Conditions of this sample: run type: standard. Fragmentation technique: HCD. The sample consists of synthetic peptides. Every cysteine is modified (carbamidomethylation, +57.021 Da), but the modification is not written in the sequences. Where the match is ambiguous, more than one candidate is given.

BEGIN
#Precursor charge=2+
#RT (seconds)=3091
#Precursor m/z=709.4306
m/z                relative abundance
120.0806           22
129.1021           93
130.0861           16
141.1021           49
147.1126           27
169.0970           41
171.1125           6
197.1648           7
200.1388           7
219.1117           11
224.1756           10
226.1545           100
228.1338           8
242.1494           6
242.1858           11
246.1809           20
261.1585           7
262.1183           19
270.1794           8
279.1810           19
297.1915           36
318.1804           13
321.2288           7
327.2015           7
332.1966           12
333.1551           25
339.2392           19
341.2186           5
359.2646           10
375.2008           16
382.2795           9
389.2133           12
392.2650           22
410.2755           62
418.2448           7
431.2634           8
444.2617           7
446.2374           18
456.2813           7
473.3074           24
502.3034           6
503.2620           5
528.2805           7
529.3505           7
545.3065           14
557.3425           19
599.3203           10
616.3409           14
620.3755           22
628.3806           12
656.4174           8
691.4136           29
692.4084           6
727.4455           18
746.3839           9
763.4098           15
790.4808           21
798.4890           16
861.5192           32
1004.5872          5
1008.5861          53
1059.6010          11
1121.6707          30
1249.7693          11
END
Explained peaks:
147.1126	y1 +K
246.1809	y2 +V
359.2646	y3 +L
473.3074	y4 +N
620.3755	y5 +F
691.4136	y6 +A
790.4808	y7 +V
861.5192	y8 +A
431.2634	y8²⁺
1008.5861	y9 +F
1121.6707	y10 +L
1249.7693	y11 +K
169.0970	b2 +AP
297.1915	b3 +K
410.2755	b4 +L
557.3425	b5 +F
628.3806	b6 +A
727.4455	b7 +V
798.4890	b8 +A
1059.6010	b10 +FN
129.1021	y1-H2O
130.0861	y1-NH3
456.2813	y4-NH3
279.1810	b3-H2O
392.2650	b4-H2O
141.1021	a2
382.2795	a4
529.3505	a5
171.1125	int AV
200.1388	int NL-CO
219.1117	int FA
226.1545	int PK
228.1338	int NL
242.1494	int AVA
242.1858	int KL
261.1585	int LF
262.1183	int FN
318.1804	int FAV
327.2015	int NLV
332.1966	int LFA
333.1551	int AFN
339.2392	int PKL
375.2008	int FNL
446.2374	int AFNL
120.0806	immonium F
Match: APKLFAVAFNLVK [high]
Chemical formula: C70H112N16O15
Theoretical neutral mass: 1416.8493 Da
Intensity explained: 86%
Bonds covered: 11 of 12
Precursor neutral mass: 1416.847 Da